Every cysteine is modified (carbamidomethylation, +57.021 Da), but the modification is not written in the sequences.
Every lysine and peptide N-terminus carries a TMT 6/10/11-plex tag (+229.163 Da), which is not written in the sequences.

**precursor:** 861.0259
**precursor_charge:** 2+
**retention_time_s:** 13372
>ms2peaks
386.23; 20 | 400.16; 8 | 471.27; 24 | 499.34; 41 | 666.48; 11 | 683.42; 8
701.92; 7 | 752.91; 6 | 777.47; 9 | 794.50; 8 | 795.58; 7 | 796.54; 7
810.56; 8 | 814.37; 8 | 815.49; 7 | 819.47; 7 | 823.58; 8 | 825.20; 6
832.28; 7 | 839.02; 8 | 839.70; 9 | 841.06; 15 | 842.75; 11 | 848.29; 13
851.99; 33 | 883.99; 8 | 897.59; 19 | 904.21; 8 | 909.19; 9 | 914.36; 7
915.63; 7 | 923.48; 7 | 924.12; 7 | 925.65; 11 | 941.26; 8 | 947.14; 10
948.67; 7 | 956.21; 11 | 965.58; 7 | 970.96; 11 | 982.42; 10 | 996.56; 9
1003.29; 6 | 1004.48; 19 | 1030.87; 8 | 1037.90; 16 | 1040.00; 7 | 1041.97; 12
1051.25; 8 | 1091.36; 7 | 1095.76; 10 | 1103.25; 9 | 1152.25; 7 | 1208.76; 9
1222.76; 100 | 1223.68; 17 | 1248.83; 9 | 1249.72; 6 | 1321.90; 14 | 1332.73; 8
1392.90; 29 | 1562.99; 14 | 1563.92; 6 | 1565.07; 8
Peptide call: VGLPEVTLGILPGAR (confidence 99%)
Chemical formula: C76[13C]4H138N19[15N]O21 | Explained intensity: 46% | Cleavages seen: 10 of 14 | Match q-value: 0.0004 | From protein: Peroxisomal bifunctional enzyme (Ehhadh, P07896) | Species: Rattus norvegicus | Neutral mass: 1720.037 Da | Order taken from the database: P4-E5, P12-R15
Assigned peaks:
386.23,b2+
400.16,y4+
471.27,a3+
499.34,b3+
666.48,y7-NH3+
683.42,y7+
851.99,parent-H2O++
897.59,y9+
925.65,b7+
996.56,y10+
1095.76,b9+
1208.76,b10+
1222.76,y12+
1223.68,y12+ iso1
1321.90,b11+
1392.90,y14+

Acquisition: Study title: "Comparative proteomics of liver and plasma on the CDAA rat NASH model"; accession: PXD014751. Sample from Rattus norvegicus. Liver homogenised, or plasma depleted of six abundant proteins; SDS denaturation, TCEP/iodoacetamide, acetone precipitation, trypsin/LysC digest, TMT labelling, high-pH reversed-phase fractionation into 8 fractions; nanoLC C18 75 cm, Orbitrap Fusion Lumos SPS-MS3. For digestion, trypsin was used. Note that the data were acquired on Orbitrap Fusion Lumos with CID fragmentation. The fragment scans are low resolution (about ±0.5 m/z).